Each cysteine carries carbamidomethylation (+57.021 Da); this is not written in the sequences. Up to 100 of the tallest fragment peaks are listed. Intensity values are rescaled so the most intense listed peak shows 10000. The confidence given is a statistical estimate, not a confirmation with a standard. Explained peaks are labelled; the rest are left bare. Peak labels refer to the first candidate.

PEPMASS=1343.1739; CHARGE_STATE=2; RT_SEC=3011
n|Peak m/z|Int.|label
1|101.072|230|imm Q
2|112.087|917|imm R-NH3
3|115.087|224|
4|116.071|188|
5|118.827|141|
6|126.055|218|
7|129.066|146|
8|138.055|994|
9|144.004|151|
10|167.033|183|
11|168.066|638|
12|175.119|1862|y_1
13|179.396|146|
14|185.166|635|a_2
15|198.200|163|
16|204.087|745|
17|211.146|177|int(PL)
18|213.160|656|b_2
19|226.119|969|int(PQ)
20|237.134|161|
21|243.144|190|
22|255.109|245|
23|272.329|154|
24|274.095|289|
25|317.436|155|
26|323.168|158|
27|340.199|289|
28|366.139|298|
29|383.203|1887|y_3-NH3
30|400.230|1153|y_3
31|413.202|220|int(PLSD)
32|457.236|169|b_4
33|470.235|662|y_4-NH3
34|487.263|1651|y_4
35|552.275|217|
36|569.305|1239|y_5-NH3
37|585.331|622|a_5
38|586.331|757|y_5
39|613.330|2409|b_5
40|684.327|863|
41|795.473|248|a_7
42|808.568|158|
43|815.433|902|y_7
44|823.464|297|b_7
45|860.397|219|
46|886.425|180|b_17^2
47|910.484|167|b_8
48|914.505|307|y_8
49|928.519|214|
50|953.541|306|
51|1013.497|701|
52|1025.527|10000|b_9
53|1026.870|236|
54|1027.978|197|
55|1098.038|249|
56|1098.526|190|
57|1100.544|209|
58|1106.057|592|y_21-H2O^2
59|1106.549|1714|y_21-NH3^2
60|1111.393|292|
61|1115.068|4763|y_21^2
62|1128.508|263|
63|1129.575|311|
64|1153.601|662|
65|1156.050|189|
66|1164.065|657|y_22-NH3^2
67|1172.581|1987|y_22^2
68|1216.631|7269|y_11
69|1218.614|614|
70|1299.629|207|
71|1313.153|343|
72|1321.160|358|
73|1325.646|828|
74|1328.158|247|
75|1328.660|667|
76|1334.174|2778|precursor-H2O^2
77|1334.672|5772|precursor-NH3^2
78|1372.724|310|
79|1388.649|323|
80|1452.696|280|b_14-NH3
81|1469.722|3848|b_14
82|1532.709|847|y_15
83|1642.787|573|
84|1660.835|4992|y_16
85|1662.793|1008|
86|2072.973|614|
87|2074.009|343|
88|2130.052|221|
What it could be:
  VLEDRPLSDKGSGDSSQVTQVSPQR (firm)
Chemical formula: C110H185N35O43 | Error: -1.2 ppm | Matched intensity: 78% | Bond coverage: 15 of 24 | Precursor neutral mass: 2684.333 Da

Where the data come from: In terms of species, the sample is from Homo sapiens. Recorded for this sample: material: peripheral blood mononuclear cells; treatment: untreated control; extract: cytoplasmic proteins; method: LC-MS/MS, Q Exactive. The proteins underwent trypsin digestion. The fragments were produced by HCD.